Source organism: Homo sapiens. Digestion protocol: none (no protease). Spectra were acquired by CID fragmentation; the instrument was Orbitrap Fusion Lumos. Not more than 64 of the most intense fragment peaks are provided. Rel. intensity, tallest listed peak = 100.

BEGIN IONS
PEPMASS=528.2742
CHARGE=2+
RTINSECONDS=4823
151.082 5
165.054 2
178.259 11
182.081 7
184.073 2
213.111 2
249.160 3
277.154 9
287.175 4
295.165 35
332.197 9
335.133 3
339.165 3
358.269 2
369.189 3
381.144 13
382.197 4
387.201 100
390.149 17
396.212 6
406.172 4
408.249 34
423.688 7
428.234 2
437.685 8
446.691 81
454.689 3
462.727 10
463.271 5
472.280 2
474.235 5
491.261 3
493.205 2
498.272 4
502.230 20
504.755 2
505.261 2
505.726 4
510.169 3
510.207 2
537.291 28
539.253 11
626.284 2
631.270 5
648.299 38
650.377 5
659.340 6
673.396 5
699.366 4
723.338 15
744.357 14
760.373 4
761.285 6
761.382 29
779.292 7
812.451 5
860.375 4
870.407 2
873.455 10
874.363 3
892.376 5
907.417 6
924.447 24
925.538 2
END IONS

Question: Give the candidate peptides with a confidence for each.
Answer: YGNALEIYL (99%)

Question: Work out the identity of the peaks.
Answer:
y2-18 277.154
y2 295.165
b3 335.133
b4 406.172
y3 408.249
b5-17 502.230
y4 537.291
b6-17 631.270
b6 648.299
y5 650.377
b7-17 744.357
b7 761.382
b8-17 907.417
b8 924.447
Further peaks fit a co-eluting peptide: AIFPSPM(ox)LY/2 at m/z 527.77, with y1 182.081, b3 332.197, y4 539.253, y5 626.284, y6 723.338, b7 760.373, y7 870.407, b8 873.455